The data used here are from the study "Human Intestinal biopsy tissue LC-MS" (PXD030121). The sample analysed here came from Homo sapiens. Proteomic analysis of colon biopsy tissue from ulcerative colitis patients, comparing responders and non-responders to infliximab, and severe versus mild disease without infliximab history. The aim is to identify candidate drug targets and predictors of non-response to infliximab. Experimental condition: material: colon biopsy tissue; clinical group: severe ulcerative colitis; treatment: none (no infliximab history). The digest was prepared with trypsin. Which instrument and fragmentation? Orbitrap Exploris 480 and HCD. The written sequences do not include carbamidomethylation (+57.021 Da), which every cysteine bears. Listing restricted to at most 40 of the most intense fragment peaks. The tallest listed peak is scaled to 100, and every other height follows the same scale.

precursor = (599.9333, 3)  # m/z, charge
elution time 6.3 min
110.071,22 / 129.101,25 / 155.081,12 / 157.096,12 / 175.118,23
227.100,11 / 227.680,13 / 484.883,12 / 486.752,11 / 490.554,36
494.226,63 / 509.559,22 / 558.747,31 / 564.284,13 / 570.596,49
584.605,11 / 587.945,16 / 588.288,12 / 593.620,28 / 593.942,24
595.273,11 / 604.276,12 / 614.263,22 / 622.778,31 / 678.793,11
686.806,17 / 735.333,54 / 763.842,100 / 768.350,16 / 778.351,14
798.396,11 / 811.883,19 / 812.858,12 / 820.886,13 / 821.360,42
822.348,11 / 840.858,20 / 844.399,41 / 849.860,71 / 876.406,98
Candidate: VGDGPQQEPGEDEERR
P(correct): 0.99
Chemical formula: C71H112N24O31; Monoisotopic mass: 1796.7925 Da; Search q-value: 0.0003; Order not fixed by the main ion series: P9-R15
Ion assignments:
a2	129.101
int GP	155.081
b2	157.096
y1	175.118
int EP	227.100
y8^2+	494.226
y9^2+	558.747
y10-NH3^2+	614.263
y10^2+	622.778
y11^2+	686.806
y12^2+	735.333
y13^2+	763.842
y14^2+	821.360
y15-H2O^2+	840.858
y15^2+	849.860